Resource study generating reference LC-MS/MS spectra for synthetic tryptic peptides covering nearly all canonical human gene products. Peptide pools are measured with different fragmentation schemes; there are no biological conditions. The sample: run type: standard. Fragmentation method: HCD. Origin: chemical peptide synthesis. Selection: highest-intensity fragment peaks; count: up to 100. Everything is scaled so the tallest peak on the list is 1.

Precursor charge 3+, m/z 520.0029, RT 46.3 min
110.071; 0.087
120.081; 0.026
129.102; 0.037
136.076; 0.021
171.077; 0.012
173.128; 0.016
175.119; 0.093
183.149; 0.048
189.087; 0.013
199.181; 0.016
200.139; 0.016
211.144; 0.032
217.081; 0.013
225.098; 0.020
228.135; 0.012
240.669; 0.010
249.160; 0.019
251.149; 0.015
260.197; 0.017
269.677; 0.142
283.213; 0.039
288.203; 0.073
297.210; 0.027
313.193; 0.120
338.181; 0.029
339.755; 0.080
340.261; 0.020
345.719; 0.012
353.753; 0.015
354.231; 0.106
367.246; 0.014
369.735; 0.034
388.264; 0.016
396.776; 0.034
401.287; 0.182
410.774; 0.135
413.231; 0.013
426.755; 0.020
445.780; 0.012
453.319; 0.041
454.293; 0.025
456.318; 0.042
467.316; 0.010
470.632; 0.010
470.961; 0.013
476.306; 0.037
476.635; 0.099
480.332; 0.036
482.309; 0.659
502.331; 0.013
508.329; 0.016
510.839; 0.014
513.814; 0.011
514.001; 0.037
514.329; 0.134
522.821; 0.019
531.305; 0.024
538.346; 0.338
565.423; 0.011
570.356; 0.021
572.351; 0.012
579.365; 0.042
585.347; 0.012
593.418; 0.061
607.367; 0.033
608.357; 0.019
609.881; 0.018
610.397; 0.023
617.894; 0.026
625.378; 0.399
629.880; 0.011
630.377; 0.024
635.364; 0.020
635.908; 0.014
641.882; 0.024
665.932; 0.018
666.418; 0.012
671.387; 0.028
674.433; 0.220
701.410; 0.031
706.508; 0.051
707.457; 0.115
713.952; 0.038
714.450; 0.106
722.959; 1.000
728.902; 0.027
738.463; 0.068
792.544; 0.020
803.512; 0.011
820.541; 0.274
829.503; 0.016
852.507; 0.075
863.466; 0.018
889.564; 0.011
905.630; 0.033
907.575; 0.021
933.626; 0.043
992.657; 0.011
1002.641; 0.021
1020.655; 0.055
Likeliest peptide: LPLRLINISHLIR
Probability: 99%
Mods: none; Precursor mass error: -0.6 ppm; Backbone bonds with an ion: 12 of 12
Peak assignments: 722.959: y_12^2, 482.309: y_12^3, 625.378: y_5, 538.346: y_4, 820.541: b_7, 674.433: y_11^2, 401.287: y_3, 269.677: y_4^2, 410.774: b_7^2, 514.329: prec-NH3^3, 313.193: y_5^2, 707.457: internal PLRLIN, 714.450: y_12-NH3^2, 175.119: y_1, 110.071: immonium H, 852.507: y_7, 288.203: y_2, 738.463: y_6, 593.418: b_5, 1020.655: b_9, 183.149: a_2, 933.626: b_8, 579.365: b_10^2, 713.952: y_12-H2O^2, 514.001: prec-H2O^3, 480.332: b_4, 369.735: y_6^2, 607.367: y_5-H2O, 905.630: a_8, 211.144: b_2, 338.181: internal ISH, 297.210: b_5^2, 617.894: y_10^2, 570.356: b_10-H2O^2, 1002.641: b_9-H2O, 426.755: y_7^2, 225.098: internal SH, 792.544: a_7, 608.357: y_5-NH3, 200.139: internal IN-CO, 251.149: internal HL, 353.753: b_6^2, 635.908: b_11^2, 367.246: internal PLR, 228.135: internal IN, 565.423: a_5, 992.657: a_9, 803.512: b_7-NH3, 240.669: b_4^2, 467.316: b_8^2